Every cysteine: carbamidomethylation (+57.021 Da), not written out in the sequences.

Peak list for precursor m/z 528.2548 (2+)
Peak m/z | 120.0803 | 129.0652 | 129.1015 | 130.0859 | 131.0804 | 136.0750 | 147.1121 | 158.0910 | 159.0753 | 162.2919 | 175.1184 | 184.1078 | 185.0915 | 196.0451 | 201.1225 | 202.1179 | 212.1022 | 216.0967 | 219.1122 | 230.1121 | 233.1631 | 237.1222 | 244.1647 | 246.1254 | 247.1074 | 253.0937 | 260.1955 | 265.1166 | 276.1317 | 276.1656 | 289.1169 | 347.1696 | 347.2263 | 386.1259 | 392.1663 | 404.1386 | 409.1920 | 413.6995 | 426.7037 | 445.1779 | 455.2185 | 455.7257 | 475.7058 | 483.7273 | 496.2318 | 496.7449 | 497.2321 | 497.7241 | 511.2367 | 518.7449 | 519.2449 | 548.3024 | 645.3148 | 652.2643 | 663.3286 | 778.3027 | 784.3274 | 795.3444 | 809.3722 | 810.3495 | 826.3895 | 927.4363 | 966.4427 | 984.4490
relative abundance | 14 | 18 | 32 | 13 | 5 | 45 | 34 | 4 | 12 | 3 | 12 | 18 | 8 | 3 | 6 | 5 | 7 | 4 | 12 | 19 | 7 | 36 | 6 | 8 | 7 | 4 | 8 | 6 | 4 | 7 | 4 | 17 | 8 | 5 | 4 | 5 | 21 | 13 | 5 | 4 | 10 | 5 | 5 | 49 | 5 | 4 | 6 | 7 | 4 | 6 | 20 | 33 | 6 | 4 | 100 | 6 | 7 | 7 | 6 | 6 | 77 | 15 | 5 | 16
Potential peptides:
1) AGTYDSNSIK | 99%
Chemical formula: C44H70N12O18
Theoretical neutral mass: 1054.4931 Da
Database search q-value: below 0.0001
Neutral mass: 1054.495 Da
Order not fixed by the main ion series: S6-N7
Annotation:
b(2) 129.0652
y(1)-H2O 129.1015
y(1)-NH3 130.0859
internal GT-CO 131.0804
Imm-Y 136.0750
y(1) 147.1121
internal GT 159.0753
internal SI 201.1225
a(3) 202.1179
b(3)-H2O 212.1022
b(3) 230.1121
internal TY-CO 237.1222
internal TY-H2O 247.1074
y(2) 260.1955
internal TY 265.1166
y(3) 347.2263
internal DSNS 404.1386
y(7)++ 413.6995
y(8)-H2O++ 455.2185
y(9)-H2O++ 483.7273
prec-H2O++ 519.2449
y(5) 548.3024
y(6)-H2O 645.3148
y(6) 663.3286
b(8)-H2O 778.3027
y(7) 826.3895
y(8) 927.4363
y(9)-H2O 966.4427
y(9) 984.4490

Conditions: The sample was prepared from Caenorhabditis elegans. enzyme=trypsin. Mass spectrometer Orbitrap Exploris 480, fragmentation HCD.